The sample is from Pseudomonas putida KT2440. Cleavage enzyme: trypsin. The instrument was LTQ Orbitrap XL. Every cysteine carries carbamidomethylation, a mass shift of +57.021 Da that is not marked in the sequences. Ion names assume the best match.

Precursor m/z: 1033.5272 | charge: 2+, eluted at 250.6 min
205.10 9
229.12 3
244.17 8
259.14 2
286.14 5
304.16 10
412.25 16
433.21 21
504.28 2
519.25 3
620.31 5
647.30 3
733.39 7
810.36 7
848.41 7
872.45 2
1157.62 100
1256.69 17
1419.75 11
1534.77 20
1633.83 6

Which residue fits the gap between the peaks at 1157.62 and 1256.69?
gap=99.07; residue=valine (V); residue mass=99.07

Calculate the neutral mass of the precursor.
That works out to 2065.040 Da: (m/z − 1.00728) × 2.

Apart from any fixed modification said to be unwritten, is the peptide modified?
No, there is none to report.

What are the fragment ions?
y4: 519.25
y5 +T: 620.31
y6 +L: 733.39
y7 +D: 848.41
y10 +PLV: 1157.62
y11 +V: 1256.69
y12 +Y: 1419.75
y13 +D: 1534.77
y14 +V: 1633.83
b2 +FG: 205.10
b3 +V: 304.16
b4 +E: 433.21
b6 +VD: 647.30
b7 +Y: 810.36
int. VE: 229.12
int. GVE: 286.14

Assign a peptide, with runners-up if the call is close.
FGVEVDYVPLVDLTGWEK
Confidence in the match: confident, 99%

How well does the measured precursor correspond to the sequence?
Computed m/z 1033.5277, giving -0.5 ppm error.

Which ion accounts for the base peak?
m/z 1157.62 represents y10, namely the last 10 residues (PLVDLTGWEK), charge 1+.